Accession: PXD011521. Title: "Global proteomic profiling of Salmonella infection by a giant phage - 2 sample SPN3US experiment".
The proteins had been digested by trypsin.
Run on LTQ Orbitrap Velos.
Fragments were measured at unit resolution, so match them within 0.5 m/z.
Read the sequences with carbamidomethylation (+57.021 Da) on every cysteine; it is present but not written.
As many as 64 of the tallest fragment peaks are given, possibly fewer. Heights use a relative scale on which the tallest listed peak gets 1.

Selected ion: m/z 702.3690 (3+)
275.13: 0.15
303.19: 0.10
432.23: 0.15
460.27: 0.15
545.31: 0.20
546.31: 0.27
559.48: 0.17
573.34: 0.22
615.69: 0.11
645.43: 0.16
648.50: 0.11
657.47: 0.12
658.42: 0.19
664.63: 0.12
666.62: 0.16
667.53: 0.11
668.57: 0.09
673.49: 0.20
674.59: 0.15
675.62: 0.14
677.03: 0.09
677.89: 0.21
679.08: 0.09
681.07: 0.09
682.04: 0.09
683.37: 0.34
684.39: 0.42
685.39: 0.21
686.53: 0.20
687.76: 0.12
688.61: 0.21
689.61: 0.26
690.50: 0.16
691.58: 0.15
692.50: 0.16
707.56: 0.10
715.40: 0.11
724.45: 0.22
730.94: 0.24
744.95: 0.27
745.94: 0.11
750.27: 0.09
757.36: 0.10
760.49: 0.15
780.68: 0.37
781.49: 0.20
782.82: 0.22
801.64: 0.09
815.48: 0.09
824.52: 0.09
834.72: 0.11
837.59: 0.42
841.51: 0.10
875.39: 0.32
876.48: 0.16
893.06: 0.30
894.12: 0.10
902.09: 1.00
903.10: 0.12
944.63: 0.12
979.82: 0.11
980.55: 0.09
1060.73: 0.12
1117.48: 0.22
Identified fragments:
| m/z | ion |
|---|---|
| 546.31 | y5 |
| 645.43 | y6 |
| 760.49 | y7 |
| 875.39 | y8 |
| 724.45 | y13++ |
| 837.59 | y15++ |
| 902.09 | y16++ |
| 303.19 | b2 |
| 432.23 | b3 |
| 545.31 | b4 |
| 658.42 | b5 |
| 1117.48 | b9 |
| 559.48 | b9++ |
| 673.49 | b11++ |
| 730.94 | b12++ |
| 944.63 | b16++ |
| 893.06 | y16-H2O++ |
| 275.13 | a2 |
| 780.68 | b13++ or y14++ |
| 876.48 | y8 iso1 |
ID: (+26.02)-IYELLDKTDIDDVSQLAK
Estimated probability: 80%
Other contenders: none